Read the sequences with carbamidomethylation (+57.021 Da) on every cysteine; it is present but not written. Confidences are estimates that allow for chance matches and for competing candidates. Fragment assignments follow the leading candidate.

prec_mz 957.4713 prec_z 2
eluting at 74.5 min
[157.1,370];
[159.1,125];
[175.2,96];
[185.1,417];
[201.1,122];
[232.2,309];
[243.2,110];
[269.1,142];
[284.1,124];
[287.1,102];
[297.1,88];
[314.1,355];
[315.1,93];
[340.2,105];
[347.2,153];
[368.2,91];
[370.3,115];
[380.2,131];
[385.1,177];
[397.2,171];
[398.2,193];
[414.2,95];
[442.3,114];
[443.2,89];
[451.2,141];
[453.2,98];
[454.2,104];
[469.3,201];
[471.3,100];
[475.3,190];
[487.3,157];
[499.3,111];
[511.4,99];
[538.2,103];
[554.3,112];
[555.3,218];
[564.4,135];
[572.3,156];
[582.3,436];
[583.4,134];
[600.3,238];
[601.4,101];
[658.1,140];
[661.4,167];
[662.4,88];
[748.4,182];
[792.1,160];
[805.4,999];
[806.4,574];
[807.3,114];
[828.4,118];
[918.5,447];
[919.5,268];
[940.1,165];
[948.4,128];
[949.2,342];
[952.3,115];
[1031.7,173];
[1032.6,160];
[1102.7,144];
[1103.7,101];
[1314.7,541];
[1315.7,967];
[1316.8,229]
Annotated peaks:
  175.2 y1+
  232.2 y2+
  347.2 y3+
  475.3 y4+
  661.4 y5+
  748.4 y6+
  805.4 y7+
  918.5 y8+
  1031.7 y9+
  1102.7 y10+
  1314.7 y12+
  658.1 y12++
  185.1 b2+
  314.1 b3+
  385.1 b4+
  442.3 b5+
  499.3 b6+
  600.3 b7+
  582.3 b7-H2O+
  157.1 a2+
  414.2 a5+
  471.3 a6+
  572.3 a7+
  948.4 precursor-H2O++
  159.1 imm. W
  583.4 b7-H2O+ M+1
  601.4 b7+ M+1
  662.4 y5+ M+1
  806.4 y7+ M+1
  919.5 y8+ M+1
  1103.7 y10+ M+1
Proposed sequence: ALEAGGTPDALIGSWQDGR (99%)
Modifications: none; Formula: C82H128N24O29; Share of listed intensity explained: 58%; Cleavages seen: 16 of 18; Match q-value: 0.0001; Neutral mass: 1912.928 Da

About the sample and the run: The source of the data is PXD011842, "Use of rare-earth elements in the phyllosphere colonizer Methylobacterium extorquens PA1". Taxonomy: Methylorubrum extorquens PA1. Experimental condition: strain: PA1; material: bacterial cells; setting: in planta (Arabidopsis thaliana phyllosphere). Digested with trypsin. Instrument: Orbitrap Fusion, HCD. Fragment masses are of low resolution, good to about 0.5 m/z.